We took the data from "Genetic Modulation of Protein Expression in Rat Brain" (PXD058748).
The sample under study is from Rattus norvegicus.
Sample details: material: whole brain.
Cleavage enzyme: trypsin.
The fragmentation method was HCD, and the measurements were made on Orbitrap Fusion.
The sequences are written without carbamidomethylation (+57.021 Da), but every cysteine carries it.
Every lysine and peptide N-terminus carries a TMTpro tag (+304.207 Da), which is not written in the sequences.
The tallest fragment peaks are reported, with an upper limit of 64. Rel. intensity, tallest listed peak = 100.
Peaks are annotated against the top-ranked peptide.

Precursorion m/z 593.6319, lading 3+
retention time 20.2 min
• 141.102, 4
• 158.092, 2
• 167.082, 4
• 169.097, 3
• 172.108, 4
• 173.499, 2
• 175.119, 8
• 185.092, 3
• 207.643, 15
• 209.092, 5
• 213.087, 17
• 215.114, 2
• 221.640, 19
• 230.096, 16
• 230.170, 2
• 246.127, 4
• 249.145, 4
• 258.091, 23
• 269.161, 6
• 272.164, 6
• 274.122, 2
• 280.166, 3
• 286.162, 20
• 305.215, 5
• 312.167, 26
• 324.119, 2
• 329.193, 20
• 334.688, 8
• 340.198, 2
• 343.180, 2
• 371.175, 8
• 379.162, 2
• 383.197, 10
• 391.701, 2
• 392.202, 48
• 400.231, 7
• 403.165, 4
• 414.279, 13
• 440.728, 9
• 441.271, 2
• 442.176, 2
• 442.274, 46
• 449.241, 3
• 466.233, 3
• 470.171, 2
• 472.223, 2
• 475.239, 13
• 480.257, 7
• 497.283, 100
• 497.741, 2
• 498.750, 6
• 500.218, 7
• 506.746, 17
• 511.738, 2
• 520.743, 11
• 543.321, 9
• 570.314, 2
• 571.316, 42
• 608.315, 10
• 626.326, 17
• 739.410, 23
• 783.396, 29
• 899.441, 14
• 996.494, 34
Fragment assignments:
- y1, 175.119
- y3, 329.193
- y4, 400.231
- y5, 497.283
- y5++, 249.145
- y6, 626.326
- y7, 739.410
- y8, 899.441
- y9, 996.494
- y9++, 498.750
- b1, 442.274
- b1++, 221.640
- b2, 571.316
- b2++, 286.162
- b3++, 334.688
- b4, 783.396
- b4++, 392.202
- b5++, 440.728
- b6++, 520.743
- y1-NH3, 158.092
- y2-NH3, 215.114
- y3-NH3, 312.167
- y5-NH3, 480.257
- y6-H2O, 608.315
- b6-H2O++, 511.738
- a1, 414.279
- a2, 543.321
- int. PA-CO, 141.102
- int. PA, 169.097
- int. PD-CO, 185.092
- int. PD, 213.087
- int. PC-CO, 230.096
- int. CL-CO, 246.127
- int. PC, 258.091
- int. CL, 274.122
- int. PCL, 371.175
- int. CLE, 403.165
- int. PDPC, 470.171
- int. PCLE, 500.218
- intact tag, 305.215
Sequence: HEPDPCLEPAPGR
Match confidence: very high
Alternative assignments: nothing close
PTMs: only the fixed ones
Formula: C70[13C]7H120N20[15N]2O24S
Calculated monoisotopic mass: 1777.8742 Da
Cleavages seen: 11 of 12
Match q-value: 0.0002
Observed mass: 1777.874 Da